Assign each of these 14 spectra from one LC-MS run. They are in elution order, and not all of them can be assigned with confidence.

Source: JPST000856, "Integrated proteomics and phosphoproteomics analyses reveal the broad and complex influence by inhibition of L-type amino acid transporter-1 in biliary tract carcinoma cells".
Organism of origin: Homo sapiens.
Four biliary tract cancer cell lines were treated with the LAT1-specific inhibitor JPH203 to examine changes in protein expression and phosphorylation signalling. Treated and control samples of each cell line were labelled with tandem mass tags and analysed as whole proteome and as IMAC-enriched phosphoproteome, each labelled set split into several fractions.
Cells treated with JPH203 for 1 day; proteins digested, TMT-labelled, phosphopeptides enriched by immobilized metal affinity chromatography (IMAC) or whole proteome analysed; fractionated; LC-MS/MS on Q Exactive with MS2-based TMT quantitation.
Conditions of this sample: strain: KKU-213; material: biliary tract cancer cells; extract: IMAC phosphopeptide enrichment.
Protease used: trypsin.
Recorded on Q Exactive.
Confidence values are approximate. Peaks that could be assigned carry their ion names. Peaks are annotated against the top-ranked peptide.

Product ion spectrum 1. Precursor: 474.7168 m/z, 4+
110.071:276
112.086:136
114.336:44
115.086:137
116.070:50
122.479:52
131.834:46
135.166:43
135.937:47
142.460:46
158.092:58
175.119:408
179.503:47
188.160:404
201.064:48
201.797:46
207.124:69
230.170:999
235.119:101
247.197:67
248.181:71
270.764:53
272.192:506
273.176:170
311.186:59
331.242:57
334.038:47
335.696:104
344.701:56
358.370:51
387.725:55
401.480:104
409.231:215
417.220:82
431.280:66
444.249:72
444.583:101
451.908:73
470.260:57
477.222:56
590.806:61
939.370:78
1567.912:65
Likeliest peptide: no reliable match
Precursor neutral mass: 1894.838 Da

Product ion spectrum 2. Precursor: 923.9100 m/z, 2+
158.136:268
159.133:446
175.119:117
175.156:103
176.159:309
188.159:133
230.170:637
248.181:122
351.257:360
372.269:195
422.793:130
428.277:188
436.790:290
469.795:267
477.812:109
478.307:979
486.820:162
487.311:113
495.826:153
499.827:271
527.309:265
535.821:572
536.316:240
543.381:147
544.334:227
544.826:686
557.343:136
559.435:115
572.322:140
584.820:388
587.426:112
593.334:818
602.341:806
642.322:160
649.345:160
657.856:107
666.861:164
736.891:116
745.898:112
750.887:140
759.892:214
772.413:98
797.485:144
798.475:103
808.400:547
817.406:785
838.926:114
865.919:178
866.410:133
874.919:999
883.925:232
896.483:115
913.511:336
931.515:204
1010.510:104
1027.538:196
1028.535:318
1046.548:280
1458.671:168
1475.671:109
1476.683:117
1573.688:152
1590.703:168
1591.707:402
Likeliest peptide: unknown
Precursor neutral mass: 1845.805 Da

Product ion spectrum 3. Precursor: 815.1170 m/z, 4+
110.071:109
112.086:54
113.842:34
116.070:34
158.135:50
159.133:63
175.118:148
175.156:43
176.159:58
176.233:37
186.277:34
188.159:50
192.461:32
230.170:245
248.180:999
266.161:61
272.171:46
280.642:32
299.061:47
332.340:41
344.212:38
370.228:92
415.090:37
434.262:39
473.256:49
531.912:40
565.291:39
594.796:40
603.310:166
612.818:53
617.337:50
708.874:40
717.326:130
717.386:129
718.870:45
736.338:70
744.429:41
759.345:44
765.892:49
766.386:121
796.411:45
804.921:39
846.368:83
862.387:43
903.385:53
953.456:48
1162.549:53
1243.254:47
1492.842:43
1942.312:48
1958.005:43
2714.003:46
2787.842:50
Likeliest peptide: unassigned
Precursor neutral mass: 3256.439 Da

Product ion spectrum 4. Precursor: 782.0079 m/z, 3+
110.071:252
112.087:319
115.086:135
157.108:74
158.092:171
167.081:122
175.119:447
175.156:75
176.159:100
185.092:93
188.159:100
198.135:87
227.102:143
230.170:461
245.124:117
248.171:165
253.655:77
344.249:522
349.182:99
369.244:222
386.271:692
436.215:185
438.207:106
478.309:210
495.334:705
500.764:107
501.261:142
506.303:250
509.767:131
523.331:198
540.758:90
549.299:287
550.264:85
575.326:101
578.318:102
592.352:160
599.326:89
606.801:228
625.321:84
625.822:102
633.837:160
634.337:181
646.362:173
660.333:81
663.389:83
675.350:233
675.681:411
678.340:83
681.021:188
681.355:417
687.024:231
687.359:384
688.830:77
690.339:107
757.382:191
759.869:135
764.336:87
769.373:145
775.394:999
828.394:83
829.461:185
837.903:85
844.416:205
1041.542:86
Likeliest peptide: no peptide assigned
Precursor neutral mass: 2343.002 Da

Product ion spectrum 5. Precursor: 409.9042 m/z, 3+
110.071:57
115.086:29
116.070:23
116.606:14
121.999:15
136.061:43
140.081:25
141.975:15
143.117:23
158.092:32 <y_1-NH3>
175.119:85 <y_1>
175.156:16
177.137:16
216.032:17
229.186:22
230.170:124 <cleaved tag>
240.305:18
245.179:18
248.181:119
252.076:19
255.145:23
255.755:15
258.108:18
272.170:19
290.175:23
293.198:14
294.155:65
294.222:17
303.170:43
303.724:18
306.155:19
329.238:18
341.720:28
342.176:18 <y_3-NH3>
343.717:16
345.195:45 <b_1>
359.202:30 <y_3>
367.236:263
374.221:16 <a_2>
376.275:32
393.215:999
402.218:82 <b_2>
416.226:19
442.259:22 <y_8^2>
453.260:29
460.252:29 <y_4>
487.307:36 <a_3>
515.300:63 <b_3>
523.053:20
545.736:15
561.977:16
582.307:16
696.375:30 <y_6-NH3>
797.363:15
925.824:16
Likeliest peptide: [TMT6plex]-DGLPRTPSR
Estimated probability: 85%
Chemical formula: C49[13C]4H91N16[15N]O16
Precursor neutral mass: 1226.691 Da

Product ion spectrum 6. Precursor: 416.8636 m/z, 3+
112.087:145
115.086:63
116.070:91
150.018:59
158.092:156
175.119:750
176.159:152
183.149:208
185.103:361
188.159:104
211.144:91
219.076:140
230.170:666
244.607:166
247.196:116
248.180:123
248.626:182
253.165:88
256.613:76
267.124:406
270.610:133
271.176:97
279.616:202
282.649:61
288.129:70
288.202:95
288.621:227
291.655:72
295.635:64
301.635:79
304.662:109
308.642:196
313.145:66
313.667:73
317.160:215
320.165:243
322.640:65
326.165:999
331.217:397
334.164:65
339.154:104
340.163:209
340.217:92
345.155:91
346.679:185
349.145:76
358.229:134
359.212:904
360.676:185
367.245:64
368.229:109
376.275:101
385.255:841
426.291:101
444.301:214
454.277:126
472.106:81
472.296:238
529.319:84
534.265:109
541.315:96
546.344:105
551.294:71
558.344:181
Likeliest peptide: unknown
Precursor neutral mass: 1247.569 Da

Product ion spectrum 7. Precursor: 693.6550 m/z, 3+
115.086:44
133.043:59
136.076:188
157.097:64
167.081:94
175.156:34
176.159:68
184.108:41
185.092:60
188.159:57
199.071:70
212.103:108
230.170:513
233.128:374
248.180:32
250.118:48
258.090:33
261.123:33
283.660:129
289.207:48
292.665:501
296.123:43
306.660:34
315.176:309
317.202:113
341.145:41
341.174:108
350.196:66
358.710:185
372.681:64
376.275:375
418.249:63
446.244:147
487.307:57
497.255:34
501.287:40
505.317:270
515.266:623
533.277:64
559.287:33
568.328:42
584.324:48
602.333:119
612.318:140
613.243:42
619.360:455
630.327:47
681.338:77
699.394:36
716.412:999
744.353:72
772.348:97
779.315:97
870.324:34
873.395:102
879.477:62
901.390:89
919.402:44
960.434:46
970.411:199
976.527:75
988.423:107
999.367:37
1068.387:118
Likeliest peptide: no reliable match
Precursor neutral mass: 2077.943 Da

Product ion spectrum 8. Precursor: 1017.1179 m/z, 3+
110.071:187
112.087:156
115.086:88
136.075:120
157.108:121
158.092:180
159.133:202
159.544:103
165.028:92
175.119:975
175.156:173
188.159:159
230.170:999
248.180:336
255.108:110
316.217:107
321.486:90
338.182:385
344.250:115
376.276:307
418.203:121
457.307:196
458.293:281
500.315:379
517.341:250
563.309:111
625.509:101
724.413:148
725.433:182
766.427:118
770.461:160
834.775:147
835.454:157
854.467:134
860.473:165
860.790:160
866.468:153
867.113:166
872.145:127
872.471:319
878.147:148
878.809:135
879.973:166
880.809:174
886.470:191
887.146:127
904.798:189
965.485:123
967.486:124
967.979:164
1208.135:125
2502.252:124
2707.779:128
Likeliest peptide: none found
Precursor neutral mass: 3048.332 Da

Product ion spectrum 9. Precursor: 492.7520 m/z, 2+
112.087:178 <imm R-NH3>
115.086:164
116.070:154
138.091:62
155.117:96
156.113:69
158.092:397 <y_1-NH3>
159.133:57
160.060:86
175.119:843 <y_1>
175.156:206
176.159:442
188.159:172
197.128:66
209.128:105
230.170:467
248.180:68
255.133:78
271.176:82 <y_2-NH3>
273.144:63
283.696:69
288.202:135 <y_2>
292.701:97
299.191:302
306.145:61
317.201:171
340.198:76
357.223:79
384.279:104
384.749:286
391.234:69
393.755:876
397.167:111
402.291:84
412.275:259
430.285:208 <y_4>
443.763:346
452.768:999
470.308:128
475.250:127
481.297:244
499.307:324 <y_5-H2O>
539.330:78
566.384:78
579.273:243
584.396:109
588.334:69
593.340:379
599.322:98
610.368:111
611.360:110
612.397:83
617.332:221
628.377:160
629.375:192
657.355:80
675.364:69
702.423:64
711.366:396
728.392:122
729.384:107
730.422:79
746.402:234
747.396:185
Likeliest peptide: [Acetyl]-MFFSAALR
Estimated probability: 35%
Precursor neutral mass: 983.489 Da

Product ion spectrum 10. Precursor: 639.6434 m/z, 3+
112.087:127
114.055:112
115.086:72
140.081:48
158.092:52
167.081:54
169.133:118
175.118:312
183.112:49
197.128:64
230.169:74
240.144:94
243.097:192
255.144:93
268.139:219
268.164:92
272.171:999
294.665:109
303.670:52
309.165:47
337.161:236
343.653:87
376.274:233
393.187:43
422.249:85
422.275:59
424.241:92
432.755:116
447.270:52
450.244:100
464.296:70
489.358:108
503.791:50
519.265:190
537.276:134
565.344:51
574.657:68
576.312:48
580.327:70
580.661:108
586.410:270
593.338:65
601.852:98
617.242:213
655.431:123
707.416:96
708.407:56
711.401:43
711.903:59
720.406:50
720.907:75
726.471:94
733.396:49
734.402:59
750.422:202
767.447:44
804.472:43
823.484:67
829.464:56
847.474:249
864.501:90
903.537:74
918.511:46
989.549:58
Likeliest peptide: not identified
Precursor neutral mass: 1915.908 Da

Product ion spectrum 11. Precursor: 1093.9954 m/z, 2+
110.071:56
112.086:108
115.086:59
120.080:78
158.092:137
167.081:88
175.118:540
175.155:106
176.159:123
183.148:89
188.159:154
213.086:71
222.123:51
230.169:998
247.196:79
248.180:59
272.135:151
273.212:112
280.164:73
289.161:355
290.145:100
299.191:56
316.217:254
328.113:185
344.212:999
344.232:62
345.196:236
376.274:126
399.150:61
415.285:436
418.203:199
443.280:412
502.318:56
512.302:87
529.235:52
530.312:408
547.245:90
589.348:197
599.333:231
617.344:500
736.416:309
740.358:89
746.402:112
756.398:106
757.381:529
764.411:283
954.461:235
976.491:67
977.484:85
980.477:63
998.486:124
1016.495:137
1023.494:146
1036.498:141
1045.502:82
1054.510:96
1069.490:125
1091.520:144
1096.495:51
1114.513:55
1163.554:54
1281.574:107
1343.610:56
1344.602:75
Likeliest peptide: unassigned
Precursor neutral mass: 2185.976 Da

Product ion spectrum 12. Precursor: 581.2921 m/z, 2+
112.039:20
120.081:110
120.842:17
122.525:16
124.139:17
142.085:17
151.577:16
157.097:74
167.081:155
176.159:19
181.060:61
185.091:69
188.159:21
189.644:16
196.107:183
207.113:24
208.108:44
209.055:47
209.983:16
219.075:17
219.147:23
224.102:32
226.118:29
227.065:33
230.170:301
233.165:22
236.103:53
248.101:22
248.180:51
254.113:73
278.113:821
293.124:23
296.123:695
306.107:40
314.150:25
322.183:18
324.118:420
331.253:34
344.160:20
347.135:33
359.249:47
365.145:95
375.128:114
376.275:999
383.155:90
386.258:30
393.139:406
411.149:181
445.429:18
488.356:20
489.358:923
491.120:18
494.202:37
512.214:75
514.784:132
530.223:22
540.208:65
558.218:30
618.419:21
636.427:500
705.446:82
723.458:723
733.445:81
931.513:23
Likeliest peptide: none found
Precursor neutral mass: 1160.570 Da

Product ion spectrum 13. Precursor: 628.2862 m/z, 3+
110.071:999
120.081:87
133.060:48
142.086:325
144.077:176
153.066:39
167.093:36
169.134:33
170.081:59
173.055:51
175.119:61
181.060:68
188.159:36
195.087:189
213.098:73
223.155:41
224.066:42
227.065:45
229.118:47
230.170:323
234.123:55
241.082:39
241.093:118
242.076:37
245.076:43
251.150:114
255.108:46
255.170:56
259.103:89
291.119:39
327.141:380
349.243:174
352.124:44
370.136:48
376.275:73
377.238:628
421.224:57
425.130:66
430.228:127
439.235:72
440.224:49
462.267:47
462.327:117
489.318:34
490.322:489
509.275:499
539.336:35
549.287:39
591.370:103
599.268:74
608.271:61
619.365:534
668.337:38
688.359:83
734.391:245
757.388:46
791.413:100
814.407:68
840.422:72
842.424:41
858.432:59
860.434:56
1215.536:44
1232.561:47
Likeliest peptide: no confident match
Precursor neutral mass: 1881.837 Da

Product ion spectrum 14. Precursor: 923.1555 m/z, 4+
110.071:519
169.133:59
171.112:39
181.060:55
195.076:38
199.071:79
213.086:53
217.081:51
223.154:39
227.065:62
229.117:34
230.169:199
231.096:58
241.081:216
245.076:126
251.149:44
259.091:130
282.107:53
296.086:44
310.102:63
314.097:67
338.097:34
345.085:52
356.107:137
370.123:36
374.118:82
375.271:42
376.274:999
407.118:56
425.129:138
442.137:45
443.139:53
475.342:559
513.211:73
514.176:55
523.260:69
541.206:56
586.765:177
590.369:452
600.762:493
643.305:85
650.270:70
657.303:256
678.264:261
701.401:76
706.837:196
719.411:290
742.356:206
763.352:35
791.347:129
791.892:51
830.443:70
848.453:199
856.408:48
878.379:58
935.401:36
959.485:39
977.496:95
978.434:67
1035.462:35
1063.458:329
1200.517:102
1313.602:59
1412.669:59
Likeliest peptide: unassigned
Precursor neutral mass: 3688.593 Da